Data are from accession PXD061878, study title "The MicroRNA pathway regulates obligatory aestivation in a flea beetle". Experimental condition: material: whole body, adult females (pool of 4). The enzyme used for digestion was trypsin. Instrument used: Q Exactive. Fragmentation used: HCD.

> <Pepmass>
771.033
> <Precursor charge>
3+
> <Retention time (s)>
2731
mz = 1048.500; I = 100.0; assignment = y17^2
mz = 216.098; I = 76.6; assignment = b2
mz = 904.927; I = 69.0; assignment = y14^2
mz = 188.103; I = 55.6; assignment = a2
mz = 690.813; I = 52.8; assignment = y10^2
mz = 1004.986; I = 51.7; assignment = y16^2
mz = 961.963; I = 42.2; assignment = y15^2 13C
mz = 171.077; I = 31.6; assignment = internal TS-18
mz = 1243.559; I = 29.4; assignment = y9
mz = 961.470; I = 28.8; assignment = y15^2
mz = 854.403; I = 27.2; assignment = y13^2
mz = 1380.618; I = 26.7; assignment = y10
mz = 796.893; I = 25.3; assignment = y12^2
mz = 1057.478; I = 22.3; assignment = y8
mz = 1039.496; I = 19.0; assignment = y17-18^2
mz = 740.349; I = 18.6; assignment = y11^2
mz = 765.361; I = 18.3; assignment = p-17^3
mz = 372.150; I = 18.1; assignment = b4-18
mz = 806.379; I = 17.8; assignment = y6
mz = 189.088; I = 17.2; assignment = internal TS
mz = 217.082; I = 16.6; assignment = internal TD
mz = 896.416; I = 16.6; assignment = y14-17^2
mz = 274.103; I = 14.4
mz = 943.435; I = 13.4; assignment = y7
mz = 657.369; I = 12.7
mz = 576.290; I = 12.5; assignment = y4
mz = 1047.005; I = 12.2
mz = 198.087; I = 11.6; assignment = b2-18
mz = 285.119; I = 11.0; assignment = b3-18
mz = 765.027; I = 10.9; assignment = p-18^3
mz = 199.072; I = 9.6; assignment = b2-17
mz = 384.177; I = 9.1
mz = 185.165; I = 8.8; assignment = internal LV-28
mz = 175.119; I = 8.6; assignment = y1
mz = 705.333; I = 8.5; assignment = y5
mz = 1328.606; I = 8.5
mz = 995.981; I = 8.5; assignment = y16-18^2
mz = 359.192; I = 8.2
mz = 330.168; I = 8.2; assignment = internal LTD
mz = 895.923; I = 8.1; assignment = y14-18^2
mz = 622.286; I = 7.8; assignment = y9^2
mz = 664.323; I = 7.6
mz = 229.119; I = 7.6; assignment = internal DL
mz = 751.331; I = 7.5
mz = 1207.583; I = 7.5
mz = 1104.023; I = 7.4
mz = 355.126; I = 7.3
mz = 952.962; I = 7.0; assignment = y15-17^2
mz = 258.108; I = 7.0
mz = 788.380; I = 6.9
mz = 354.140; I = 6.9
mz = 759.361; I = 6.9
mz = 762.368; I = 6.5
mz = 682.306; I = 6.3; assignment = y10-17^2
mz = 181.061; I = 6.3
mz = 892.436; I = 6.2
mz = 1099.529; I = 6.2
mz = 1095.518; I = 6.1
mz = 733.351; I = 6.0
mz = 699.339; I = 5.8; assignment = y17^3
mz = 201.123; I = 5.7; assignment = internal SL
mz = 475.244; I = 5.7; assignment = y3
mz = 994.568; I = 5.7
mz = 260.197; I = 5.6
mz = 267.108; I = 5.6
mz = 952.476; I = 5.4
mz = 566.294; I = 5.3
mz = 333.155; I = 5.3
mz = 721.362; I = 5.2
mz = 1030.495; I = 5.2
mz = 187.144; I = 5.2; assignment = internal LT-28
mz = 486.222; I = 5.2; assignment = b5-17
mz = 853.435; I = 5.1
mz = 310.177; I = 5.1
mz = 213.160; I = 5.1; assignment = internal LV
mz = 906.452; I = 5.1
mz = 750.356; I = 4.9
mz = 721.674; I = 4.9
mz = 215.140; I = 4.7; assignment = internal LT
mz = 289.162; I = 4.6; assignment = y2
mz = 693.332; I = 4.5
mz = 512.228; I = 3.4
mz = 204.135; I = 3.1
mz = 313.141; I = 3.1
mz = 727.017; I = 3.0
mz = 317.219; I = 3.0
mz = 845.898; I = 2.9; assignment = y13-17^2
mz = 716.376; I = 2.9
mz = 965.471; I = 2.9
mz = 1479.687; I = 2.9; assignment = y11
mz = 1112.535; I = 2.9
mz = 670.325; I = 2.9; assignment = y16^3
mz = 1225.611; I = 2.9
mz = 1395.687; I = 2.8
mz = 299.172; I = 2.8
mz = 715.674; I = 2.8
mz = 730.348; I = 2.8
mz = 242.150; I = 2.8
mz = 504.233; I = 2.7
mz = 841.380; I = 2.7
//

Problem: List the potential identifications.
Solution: NTSSLTDLVHWNHTETWNR (0.99)